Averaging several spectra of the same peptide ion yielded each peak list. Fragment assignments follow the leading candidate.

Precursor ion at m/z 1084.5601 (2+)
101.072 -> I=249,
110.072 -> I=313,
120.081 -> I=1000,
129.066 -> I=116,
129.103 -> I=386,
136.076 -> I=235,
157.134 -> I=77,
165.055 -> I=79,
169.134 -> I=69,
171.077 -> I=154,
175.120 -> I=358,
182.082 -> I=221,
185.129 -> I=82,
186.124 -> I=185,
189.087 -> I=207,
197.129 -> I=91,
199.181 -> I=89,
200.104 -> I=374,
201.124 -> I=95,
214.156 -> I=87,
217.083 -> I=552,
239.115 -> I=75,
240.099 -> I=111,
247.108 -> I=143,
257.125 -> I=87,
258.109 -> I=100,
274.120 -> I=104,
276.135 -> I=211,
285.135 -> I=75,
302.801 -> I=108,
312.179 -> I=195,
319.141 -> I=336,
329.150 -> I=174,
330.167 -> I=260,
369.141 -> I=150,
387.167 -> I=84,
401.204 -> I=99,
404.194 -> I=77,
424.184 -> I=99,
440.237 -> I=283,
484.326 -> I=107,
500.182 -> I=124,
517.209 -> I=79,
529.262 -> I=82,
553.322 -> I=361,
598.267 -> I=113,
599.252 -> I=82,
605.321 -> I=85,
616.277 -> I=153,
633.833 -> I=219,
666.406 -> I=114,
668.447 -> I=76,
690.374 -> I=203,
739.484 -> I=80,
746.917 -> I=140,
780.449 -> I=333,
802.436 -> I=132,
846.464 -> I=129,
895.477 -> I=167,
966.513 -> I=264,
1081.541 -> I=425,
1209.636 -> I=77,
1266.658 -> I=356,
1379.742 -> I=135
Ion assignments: y1 = 175.120, y2 = 312.179, y3 = 440.237, y4 = 553.322, y5 = 666.406, y6 = 780.449, y7 = 895.477, y8 = 966.513, y9 = 1081.541, y10 = 1209.636, y10²⁺ = 605.321, y11 = 1266.658, y11²⁺ = 633.833, y12 = 1379.742, y12²⁺ = 690.374, y13²⁺ = 746.917, y15²⁺ = 846.464, y14-NH3²⁺ = 802.436, internal-TDI = 330.167, internal-TDIA = 401.204, imm(Q) = 101.072, imm(H) = 110.072
Proposed peptides:
1) M[Oxidation]TDIAQLLGKDADNLLQHR (99%)
Molecular formula: C91H154N28O31S
Share of listed intensity explained: 41%
Bonds covered: 14 of 18
Protein match: Fructose-bisphosphate aldolase class 1 (fbaB, P0A991)

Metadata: The analysed material came from Escherichia coli. Which fragmentation method? HCD.